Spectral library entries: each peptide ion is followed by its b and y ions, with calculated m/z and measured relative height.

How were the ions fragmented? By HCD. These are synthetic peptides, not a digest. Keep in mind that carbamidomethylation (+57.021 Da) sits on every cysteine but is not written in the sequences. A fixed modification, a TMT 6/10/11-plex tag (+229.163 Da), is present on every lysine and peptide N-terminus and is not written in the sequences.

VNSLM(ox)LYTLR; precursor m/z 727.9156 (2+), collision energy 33
175.1190 / 999 [y1+]
288.2030 / 160 [y2+]
329.2386 / 679 [b1+]
389.2507 / 80 [y3+]
443.2816 / 220 [b2+]
530.3136 / 210 [b3+]
552.3140 / 140 [y4+]
665.3981 / 150 [y5+]
790.4330 / 160 [b5+]
812.4335 / 30 [y6+]
903.5171 / 120 [b6+]
925.5176 / 20 [y7+]
1012.5496 / 20 [y8+]
1066.5804 / 50 [b7+]
1126.5925 / 80 [y9+]
1167.6282 / 50 [b8+]
1280.7122 / 30 [b9+]

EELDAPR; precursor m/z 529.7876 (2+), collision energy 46
175.1190 / 460 [y1+]
272.1717 / 180 [y2+]
343.2088 / 709 [y3+]
359.2128 / 180 [b1+]
458.2358 / 30 [y4+]
488.2554 / 440 [b2+]
571.3198 / 70 [y5+]
601.3395 / 160 [b3+]
700.3624 / 80 [y6+]
716.3664 / 999 [b4+]
787.4035 / 80 [b5+]

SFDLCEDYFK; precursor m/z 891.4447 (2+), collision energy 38
317.2022 / 460 [b1+]
376.2757 / 589 [y1+]
464.2707 / 150 [b2+]
523.3442 / 260 [y2+]
579.2976 / 999 [b3+]
686.4075 / 420 [y3+]
692.3817 / 150 [b4+]
801.4344 / 110 [y4+]
852.4123 / 90 [b5+]
930.4770 / 60 [y5+]
981.4549 / 70 [b6+]
1090.5077 / 80 [y6+]
1096.4818 / 340 [b7+]
1203.5917 / 100 [y7+]
1259.5452 / 60 [b8+]
1318.6187 / 30 [y8+]
1406.6135 / 20 [b9+]

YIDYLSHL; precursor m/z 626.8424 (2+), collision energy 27
269.1608 / 909 [y2+]
356.1928 / 430 [y3+]
393.2336 / 60 [b1+]
506.3176 / 40 [b2+]
561.2951 / 769 [b7++]
621.3445 / 589 [b3+]
632.3402 / 270 [y5+]
784.4079 / 290 [b4+]
897.4919 / 509 [b5+]
984.5240 / 999 [b6+]